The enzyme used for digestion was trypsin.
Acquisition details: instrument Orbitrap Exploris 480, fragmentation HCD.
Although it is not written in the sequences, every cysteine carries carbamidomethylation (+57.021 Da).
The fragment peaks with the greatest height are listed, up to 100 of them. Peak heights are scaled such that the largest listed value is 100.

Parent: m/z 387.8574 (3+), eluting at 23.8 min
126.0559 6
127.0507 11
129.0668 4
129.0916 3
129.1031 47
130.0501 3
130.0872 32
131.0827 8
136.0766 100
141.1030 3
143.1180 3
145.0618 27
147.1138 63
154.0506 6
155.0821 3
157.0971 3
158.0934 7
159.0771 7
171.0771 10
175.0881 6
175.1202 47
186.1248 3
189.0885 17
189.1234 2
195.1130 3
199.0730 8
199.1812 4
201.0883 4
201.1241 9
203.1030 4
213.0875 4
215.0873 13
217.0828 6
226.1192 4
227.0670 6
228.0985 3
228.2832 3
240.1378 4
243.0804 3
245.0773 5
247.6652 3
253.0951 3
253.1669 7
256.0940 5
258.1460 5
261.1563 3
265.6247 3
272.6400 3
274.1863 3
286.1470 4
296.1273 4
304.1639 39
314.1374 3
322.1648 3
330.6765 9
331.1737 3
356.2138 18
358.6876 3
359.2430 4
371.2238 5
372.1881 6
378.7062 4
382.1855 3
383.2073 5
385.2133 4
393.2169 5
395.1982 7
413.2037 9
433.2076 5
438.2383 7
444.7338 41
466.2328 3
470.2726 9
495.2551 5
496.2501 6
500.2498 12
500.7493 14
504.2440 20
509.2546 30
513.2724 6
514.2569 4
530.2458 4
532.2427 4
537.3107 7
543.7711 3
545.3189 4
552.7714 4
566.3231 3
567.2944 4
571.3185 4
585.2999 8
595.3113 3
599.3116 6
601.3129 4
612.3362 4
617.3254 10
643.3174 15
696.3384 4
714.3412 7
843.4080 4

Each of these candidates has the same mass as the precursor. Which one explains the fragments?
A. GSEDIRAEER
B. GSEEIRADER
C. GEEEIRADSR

A, which is GSEDIRAEER.

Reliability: 0.99
Ions assigned: b2-H2O+ at 127.05; b2+ at 145.06; y1-NH3+ at 158.09; y1+ at 175.12; b3-H2O+ at 256.09; y2+ at 304.16; y5-NH3++ at 322.16; y5++ at 330.68; y6-NH3++ at 378.71; prec-NH3+++ at 382.19; y3+ at 433.21; y7++ at 444.73; int. IRAE at 470.27; y8-H2O++ at 500.25; y8-H2O++ M+1 at 500.75; y4+ at 504.24; y8++ at 509.25; y9-H2O++ at 543.77; y9++ at 552.77; y5-NH3+ at 643.32